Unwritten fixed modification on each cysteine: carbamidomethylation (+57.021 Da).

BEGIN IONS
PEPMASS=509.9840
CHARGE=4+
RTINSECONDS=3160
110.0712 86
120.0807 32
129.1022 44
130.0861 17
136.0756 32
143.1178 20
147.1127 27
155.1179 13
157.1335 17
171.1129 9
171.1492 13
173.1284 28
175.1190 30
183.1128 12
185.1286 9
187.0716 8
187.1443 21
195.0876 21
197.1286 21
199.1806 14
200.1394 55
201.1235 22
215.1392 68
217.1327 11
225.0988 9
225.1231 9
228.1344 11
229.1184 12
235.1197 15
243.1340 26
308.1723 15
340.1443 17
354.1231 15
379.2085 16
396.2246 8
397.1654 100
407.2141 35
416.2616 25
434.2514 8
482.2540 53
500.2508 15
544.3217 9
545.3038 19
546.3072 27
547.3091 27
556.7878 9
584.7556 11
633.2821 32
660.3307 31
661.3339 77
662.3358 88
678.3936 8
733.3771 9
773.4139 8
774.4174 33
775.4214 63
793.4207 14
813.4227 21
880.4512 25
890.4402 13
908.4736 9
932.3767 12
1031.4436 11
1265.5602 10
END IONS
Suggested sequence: NIADNPFPHVMSHDDAEK
Posterior probability: 0.90
Could also be: none
Molecular formula: C87H129N25O30S
Share of listed intensity explained: 22%
Cleavages seen: 6 of 17
Neutral mass: 2035.907 Da
Residues whose order the peaks leave open: N1-I2, A3-F7, M11-E17
Matched peaks:
147.1127	y1
932.3767	y8
1031.4436	y9
584.7556	y10^2
1265.5602	y11
633.2821	y11^2
228.1344	b2
129.1022	y1-H2O
130.0861	y1-NH3
200.1394	a2
110.0712	immonium H
120.0807	immonium F

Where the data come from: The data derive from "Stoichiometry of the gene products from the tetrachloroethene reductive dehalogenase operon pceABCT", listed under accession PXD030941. The origin of the sample is Dehalobacter restrictus. Sonication lysis, ultracentrifugation into soluble and membrane fractions, RapiGest, reduction/alkylation, Trypsin/LysC digestion, C18 stage tip; nanoLC C18 150 min gradient on Orbitrap Exploris 480, DDA top10 HCD. Proteins were cut into peptides with trypsin. The peptide ions were fragmented by HCD; the mass spectrometer was Orbitrap Exploris 480.